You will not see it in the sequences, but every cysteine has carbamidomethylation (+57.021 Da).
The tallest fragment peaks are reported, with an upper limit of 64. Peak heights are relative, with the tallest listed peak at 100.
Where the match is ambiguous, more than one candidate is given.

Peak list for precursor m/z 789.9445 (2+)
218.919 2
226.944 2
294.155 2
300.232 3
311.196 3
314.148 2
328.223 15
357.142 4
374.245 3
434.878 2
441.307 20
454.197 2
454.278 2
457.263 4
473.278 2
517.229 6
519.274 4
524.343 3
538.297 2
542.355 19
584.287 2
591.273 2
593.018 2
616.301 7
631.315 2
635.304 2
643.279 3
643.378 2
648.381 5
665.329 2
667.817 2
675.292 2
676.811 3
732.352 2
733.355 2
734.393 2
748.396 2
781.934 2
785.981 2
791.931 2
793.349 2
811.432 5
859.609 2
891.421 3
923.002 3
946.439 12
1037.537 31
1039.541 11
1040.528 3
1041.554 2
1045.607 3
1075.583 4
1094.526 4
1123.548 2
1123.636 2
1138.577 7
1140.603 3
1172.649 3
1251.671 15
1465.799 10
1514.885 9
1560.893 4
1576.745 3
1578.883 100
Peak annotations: {"648.38": "y5", "811.43": "y6 +Y", "1037.54": "y8 +PE", "519.27": "y8 2+", "1138.58": "y9 +T", "1251.67": "y10 +L", "1465.80": "y11 +K[+86.0368]", "328.22": "b2 +LK[+86.0368]", "441.31": "b3 +L", "542.36": "b4 +T", "1172.65": "b9", "643.38": "b10 2+ +L", "311.20": "b2-NH3", "524.34": "b4-H2O", "457.26": "b7-H2O 2+", "300.23": "a2", "1578.88": "parent"}
Candidate peptides:
1. LK[+86.0368]LTPEYLQLM[+15.9949]K, probability 90%
Mods: hydroxyisobutyrylation on K2 and oxidation on M11; Backbone bonds with an ion: 8 of 11; Source protein: Erlin-2 (Erlin2, Q8BFZ9); Taxon: Mus musculus

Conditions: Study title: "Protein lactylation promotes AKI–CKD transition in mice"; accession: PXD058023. The biological source of the sample is Mus musculus. Sample details: material: kidney. Protease for the digest: trypsin. The instrument in this experiment was timsTOF Pro. Processing: isotope clusters collapsed and converted to charge 1; other peaks left as measured.